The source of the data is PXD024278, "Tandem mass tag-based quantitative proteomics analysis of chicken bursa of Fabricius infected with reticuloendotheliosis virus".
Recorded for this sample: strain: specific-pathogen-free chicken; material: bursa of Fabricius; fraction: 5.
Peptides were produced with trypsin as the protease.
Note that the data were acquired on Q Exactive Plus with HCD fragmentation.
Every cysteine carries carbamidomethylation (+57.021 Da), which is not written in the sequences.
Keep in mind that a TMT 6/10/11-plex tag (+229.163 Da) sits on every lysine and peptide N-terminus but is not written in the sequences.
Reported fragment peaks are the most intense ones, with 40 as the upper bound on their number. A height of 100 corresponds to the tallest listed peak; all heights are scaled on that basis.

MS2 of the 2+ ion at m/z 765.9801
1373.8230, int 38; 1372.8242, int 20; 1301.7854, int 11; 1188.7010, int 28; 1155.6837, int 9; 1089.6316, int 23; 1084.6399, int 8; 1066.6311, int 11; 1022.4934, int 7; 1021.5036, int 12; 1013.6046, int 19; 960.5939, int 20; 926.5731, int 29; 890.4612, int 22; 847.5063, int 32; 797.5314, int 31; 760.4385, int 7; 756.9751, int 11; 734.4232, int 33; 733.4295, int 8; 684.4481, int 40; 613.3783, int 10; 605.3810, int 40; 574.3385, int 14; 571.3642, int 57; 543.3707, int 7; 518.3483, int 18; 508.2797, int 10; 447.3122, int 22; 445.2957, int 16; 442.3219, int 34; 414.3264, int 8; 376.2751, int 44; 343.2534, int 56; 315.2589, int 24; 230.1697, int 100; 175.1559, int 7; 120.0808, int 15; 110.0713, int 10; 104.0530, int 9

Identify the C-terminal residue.
Lysine, K.

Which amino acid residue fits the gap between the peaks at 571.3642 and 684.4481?
The separation is 113.0839, consistent with leucine or isoleucine (L/I) at residue mass 113.0841.

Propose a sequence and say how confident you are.
LVELLESAAK, 0.99

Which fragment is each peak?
[(230.1697, "intact tag"), (315.2589, "a1"), (343.2534, "b1"), (376.2751, "y1"), (414.3264, "a2"), (442.3219, "b2"), (447.3122, "y2"), (518.3483, "y3"), (543.3707, "a3"), (571.3642, "b3"), (605.3810, "y4"), (684.4481, "b4"), (734.4232, "y5"), (756.9751, "parent-H2O^2"), (797.5314, "b5"), (847.5063, "y6"), (926.5731, "b6"), (960.5939, "y7"), (1013.6046, "b7"), (1066.6311, "b8-H2O"), (1084.6399, "b8"), (1089.6316, "y8"), (1155.6837, "b9"), (1188.7010, "y9")]

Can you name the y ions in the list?
y1, y2, y3, y4, y5, y6, y7, y8 and y9.